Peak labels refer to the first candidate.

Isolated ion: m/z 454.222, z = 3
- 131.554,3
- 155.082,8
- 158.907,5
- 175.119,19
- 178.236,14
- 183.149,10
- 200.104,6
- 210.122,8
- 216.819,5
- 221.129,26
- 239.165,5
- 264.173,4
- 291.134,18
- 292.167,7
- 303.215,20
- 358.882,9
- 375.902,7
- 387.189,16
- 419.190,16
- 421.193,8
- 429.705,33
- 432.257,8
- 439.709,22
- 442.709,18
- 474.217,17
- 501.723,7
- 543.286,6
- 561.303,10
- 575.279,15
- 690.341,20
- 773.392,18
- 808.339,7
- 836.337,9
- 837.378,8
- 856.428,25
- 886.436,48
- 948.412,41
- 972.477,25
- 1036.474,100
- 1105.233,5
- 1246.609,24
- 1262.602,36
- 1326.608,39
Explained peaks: y_8 1036.474, y_7-NH3 948.412, y_8-CH4SO 972.477, y_10 1246.609, y_2 303.215, y_5 690.341, y_1 175.119, y_7-H2O^2+ 474.217, y_6^2+ 419.190, int EEK 387.189, y_9^2+ 575.279, y_4 561.303, y_3 432.257, y_6 837.378, y_4-H2O 543.286, int AQ 200.104
Best hit: NPLAQM[+15.9949]EEEKR
Posterior probability: 99%
Theoretical neutral mass: 1359.6453 Da; Intensity explained: 47%; Bonds covered: 9 of 10; Precursor neutral mass: 1359.644 Da

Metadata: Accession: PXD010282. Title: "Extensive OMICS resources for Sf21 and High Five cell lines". The study covers Spodoptera frugiperda and Trichoplusia ni. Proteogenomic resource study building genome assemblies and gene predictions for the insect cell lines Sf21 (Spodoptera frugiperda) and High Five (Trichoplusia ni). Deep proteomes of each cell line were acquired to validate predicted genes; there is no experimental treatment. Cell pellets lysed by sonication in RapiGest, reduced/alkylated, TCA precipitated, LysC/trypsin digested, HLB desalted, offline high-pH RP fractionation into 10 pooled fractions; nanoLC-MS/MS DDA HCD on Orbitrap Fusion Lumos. Recorded for this sample: strain: High Five; material: cells; extract: tryptic peptides, high pH reversed-phase prefractionated; method: MaxQuant Andromeda peak list, HCD FTMS. Proteins were subjected to digestion with trypsin. Processing: isotope clusters collapsed and converted to charge 1; other peaks left as measured.